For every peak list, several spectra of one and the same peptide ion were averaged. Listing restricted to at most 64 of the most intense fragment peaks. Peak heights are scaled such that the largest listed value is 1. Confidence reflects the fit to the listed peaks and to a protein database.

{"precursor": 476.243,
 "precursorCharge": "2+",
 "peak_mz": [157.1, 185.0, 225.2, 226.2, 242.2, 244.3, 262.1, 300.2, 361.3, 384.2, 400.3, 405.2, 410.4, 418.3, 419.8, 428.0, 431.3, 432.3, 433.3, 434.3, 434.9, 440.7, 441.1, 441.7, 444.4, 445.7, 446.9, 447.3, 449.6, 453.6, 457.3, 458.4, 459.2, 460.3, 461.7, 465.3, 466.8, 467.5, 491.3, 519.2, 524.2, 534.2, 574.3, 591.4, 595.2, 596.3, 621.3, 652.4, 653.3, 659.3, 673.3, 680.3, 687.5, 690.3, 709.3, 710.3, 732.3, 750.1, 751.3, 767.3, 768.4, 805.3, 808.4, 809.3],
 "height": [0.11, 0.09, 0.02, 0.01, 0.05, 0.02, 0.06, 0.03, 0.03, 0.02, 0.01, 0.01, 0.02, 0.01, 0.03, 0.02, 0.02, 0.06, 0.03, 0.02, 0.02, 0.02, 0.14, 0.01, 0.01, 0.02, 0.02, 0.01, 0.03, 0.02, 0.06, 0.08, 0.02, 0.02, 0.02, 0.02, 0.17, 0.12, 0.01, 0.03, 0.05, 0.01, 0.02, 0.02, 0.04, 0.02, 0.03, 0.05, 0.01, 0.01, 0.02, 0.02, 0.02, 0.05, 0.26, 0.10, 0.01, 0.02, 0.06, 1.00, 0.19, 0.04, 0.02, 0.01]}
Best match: AIDQYVDK
Confidence: confident, 99%
Bond coverage: 7 of 7 | Protein match: BAG family molecular chaperone regulator 1A (bag101, O60125) | Residues the ladder does not order: none
Peak annotations:
767.3  y6
768.4  y6 M+1
441.1  y7^2
467.5  precursor-H2O^2
157.1  a2
185.0  b2
262.1  y2
690.3  b6
652.4  y5
524.2  y4
805.3  b7
361.3  y3
300.2  b3
574.3  b5-NH3
653.3  y5 M+1

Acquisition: Organism of origin: Schizosaccharomyces pombe. For these spectra the fragmentation method was CID. Fragment tolerance: 0.5 m/z.